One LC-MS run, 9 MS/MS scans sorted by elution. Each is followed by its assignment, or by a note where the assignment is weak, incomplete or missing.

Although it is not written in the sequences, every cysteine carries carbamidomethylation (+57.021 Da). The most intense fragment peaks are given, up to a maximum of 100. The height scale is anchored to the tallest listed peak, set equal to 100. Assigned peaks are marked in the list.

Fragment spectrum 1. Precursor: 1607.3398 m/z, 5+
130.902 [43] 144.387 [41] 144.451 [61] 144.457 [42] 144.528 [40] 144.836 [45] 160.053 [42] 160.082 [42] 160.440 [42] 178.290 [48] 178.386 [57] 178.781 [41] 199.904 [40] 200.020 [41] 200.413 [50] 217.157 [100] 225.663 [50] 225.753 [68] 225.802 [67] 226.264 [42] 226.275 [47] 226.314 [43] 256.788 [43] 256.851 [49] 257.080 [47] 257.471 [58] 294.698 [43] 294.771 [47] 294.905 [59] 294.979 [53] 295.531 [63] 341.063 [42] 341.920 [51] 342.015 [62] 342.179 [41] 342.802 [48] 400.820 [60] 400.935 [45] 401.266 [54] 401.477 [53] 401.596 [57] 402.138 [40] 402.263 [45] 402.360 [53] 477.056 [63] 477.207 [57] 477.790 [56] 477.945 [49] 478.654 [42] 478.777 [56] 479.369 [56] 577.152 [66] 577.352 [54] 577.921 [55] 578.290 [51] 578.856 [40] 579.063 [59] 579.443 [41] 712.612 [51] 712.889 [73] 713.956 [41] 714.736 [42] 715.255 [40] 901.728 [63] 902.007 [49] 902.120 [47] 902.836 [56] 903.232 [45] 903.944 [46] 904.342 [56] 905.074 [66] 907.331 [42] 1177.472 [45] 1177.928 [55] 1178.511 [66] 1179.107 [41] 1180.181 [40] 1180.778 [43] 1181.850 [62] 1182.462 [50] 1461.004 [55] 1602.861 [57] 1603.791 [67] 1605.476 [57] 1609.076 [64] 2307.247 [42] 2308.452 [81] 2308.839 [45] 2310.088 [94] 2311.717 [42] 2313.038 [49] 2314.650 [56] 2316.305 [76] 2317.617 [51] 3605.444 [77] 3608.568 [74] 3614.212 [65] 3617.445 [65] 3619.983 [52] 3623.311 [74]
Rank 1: none found

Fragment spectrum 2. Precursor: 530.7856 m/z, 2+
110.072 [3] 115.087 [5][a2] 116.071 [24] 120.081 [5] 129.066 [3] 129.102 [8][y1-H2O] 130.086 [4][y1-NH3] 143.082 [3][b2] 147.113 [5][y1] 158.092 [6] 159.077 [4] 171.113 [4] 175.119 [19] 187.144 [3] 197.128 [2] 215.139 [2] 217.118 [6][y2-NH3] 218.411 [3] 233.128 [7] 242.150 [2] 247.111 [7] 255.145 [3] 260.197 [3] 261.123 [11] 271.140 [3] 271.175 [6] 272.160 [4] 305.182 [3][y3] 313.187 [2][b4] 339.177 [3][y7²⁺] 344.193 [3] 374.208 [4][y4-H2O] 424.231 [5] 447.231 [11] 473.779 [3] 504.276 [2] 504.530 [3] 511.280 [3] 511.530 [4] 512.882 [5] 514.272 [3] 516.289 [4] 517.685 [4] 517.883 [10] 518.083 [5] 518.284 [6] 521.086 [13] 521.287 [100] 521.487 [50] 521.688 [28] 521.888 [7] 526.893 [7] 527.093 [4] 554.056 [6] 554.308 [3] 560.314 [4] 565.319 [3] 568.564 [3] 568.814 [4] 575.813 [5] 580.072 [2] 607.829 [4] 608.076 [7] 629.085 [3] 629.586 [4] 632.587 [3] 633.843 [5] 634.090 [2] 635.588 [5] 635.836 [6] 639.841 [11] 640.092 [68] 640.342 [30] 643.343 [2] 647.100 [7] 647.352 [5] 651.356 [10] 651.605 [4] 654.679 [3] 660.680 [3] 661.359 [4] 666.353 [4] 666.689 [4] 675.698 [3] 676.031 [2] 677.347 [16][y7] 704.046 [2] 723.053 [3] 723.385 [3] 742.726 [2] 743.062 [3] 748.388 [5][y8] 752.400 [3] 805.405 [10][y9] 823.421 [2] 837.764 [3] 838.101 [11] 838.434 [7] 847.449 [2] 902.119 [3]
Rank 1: AALGAPSTSASK
Match probability: 85%
Competing matches: another sequence or form (15%)
Chemical formula: C44H77N13O17
Cleavages seen: 6 of 11
Taxon: Phaffia rhodozyma

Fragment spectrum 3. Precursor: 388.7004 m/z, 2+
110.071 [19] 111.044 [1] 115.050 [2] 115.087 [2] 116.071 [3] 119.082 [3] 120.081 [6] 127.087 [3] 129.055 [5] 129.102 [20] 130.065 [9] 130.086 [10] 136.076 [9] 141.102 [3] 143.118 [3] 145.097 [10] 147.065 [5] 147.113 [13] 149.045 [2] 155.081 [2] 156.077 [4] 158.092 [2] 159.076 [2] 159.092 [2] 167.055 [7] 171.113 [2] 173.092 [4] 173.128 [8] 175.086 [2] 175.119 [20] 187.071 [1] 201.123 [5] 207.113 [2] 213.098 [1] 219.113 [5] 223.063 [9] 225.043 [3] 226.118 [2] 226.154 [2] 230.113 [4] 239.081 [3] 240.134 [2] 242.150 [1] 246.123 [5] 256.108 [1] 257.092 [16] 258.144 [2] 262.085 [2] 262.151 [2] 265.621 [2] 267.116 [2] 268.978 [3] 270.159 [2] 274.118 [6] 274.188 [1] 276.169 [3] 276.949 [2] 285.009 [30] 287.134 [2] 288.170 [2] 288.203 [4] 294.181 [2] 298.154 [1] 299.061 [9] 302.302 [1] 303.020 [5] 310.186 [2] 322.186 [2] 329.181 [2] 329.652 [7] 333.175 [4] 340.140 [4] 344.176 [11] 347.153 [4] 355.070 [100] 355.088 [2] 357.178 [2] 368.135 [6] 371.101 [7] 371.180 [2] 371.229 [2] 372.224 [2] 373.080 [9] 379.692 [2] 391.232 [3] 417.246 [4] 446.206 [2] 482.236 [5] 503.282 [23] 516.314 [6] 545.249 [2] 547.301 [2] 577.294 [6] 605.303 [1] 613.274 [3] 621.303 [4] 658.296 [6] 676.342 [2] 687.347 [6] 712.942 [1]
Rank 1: not identified

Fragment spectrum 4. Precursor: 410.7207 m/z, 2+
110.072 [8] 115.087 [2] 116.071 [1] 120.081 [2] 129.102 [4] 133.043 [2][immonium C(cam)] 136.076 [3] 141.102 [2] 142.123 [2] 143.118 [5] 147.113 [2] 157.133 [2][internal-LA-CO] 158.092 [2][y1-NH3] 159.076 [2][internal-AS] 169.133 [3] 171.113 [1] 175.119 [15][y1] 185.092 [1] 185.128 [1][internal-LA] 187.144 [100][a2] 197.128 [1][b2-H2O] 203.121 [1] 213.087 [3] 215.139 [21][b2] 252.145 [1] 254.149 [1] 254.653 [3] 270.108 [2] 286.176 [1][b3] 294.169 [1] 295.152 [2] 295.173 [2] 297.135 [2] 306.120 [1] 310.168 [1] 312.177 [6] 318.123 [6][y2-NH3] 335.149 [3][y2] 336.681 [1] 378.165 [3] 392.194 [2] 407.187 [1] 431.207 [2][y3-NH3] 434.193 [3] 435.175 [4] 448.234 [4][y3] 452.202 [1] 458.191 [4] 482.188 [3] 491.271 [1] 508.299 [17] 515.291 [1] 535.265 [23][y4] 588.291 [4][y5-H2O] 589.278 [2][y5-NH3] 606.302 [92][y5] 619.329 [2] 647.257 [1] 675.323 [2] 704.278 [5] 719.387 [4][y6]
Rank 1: TLASLCR
Match probability: 98%
Chemical formula: C33H61N11O11S
Cleavages seen: 6 of 6
Taxon: Phaffia rhodozyma

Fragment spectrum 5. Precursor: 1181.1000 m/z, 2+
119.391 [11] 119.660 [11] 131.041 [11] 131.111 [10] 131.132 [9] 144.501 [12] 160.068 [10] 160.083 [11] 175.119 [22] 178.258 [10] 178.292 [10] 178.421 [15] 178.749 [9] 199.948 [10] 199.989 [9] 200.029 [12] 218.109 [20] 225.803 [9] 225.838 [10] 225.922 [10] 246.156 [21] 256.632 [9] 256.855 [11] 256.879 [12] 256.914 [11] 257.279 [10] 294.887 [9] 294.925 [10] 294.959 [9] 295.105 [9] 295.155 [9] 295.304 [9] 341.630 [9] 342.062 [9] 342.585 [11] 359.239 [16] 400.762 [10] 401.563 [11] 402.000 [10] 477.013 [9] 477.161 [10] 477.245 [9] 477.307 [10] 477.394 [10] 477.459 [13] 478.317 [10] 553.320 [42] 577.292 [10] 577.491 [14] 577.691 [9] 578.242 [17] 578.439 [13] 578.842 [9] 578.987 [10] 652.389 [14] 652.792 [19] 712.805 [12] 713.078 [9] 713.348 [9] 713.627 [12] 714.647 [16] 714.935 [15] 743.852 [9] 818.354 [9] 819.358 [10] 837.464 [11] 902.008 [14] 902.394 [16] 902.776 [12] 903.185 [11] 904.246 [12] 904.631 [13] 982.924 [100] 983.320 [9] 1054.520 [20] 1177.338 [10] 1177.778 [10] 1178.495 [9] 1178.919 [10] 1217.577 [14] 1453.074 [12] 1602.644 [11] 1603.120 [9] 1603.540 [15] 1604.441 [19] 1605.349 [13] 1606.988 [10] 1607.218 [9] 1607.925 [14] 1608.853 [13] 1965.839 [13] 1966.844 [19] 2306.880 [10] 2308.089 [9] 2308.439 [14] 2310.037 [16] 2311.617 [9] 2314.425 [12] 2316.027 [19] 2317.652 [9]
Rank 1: no reliable match

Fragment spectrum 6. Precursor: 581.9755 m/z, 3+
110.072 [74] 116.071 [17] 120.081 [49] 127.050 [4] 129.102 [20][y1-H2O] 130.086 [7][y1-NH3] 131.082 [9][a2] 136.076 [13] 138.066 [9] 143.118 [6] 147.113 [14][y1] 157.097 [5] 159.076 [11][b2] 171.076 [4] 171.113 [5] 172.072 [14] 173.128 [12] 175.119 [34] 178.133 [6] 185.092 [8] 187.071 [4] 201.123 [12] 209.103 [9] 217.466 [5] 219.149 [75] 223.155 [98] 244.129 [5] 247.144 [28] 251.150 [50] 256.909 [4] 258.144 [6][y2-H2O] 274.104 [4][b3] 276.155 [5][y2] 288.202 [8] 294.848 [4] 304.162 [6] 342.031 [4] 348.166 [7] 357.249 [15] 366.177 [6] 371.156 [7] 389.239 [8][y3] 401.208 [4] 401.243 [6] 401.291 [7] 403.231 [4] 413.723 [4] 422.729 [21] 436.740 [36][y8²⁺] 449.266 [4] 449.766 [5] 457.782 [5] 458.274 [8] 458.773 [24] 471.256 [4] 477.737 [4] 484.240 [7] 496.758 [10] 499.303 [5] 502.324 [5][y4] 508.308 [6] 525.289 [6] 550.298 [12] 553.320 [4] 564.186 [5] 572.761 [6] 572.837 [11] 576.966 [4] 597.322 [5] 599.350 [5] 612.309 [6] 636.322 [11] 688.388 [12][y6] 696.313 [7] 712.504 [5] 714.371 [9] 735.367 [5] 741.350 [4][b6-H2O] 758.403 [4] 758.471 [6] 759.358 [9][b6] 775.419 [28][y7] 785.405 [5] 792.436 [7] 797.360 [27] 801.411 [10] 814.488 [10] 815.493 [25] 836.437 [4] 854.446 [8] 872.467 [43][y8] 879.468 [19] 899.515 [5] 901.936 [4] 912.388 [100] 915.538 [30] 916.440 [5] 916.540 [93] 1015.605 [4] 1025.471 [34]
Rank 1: ASDK[GG]KDLPSGEILEK
Match probability: 55%
Competing matches: ASDKK[GG]DLPSGEILEK (35%)
The peaks do not settle the modification site.
Taxon: Phaffia rhodozyma

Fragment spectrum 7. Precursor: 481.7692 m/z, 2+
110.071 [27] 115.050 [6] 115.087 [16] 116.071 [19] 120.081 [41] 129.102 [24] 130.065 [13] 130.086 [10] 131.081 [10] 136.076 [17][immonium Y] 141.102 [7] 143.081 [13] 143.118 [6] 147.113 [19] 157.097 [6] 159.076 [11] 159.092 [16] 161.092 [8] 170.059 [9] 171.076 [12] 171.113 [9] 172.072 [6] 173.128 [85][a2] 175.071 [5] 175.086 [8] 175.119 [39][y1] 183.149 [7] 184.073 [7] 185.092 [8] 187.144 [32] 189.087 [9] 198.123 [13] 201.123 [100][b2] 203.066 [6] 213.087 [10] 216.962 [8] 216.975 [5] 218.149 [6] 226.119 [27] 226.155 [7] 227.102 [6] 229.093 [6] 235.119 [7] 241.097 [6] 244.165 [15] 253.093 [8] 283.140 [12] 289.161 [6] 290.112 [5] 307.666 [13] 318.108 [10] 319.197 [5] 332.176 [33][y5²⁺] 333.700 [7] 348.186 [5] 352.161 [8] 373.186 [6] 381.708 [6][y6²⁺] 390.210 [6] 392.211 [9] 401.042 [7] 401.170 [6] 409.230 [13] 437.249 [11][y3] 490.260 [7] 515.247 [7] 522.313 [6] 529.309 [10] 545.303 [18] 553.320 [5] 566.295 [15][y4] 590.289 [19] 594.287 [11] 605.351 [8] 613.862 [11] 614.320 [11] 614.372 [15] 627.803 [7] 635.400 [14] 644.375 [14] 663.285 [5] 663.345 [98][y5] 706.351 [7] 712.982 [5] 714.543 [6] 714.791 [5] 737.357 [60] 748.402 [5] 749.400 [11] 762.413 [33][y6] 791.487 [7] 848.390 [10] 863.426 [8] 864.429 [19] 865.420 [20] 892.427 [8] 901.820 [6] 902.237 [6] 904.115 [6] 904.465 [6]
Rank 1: TVVPEVYR
Match probability: 70%
Competing matches: another sequence or form (30%)

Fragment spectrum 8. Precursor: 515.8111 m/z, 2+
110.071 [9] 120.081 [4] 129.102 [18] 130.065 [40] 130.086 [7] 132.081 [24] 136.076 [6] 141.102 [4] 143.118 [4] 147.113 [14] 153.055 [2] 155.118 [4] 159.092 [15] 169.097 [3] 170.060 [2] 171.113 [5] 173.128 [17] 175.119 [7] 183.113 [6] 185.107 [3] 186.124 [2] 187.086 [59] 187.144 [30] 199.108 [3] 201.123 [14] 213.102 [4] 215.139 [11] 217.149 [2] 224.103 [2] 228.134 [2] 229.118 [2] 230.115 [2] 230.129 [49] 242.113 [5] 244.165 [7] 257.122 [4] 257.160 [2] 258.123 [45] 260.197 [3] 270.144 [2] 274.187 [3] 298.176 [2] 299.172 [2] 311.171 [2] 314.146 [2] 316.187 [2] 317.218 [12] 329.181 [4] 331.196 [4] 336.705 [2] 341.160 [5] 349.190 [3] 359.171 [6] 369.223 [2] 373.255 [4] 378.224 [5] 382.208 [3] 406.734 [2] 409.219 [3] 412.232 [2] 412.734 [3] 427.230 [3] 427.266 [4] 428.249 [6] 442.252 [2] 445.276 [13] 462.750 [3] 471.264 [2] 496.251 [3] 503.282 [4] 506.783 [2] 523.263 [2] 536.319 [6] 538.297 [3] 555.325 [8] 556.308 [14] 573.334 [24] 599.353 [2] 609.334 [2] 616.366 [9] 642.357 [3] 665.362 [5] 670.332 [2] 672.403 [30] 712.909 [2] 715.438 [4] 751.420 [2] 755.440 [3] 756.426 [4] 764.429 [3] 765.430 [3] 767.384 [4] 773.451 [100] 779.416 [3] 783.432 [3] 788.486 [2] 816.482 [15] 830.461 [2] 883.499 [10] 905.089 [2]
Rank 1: unassigned
A peptide near this m/z would explain some peaks: AWTVQQGIK, charge 2, m/z 515.79; its peaks: y1 147.11; b2 258.12; y2 260.20; y3 317.22; b3 359.17; y4 445.28; y5 573.33; y6 672.40; y7 773.45

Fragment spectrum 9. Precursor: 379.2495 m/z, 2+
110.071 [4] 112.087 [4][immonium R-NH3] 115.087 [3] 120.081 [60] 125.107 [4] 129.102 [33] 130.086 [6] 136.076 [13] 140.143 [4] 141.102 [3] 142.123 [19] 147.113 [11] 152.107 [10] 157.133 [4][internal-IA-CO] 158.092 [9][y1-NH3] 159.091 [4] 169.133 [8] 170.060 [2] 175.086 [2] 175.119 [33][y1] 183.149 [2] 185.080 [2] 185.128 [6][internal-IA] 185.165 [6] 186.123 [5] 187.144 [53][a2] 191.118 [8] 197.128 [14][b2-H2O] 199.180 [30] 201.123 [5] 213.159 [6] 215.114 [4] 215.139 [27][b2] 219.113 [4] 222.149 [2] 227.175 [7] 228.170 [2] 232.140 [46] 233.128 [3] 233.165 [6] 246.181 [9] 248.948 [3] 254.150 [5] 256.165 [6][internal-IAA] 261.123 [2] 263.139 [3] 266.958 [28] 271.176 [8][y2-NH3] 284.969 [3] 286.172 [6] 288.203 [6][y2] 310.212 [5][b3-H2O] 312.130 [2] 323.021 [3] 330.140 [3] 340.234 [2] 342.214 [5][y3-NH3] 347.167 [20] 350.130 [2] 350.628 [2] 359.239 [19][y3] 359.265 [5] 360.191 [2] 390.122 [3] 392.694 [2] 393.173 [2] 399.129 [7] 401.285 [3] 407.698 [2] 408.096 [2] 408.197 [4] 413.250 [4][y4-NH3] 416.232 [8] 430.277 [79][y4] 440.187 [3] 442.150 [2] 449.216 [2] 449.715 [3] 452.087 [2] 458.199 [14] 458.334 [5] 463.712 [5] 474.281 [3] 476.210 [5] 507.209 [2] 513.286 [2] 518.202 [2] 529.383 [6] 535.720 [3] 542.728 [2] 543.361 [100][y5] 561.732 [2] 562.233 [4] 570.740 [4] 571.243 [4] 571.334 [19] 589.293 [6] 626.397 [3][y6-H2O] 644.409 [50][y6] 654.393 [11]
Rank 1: LTIAALR
Match probability: 99%
Chemical formula: C34H64N10O9
Cleavages seen: 6 of 6
Taxon: Phaffia rhodozyma

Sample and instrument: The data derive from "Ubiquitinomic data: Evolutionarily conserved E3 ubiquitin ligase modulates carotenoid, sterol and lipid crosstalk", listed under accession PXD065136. Sample: Phaffia rhodozyma. The sample: strain: CBS 6938; material: cells; time: 12 h culture; extract: K-ε-GG ubiquitin remnant peptide enrichment. Enzyme: trypsin. MS/MS on Q Exactive HF-X, fragmentation by HCD.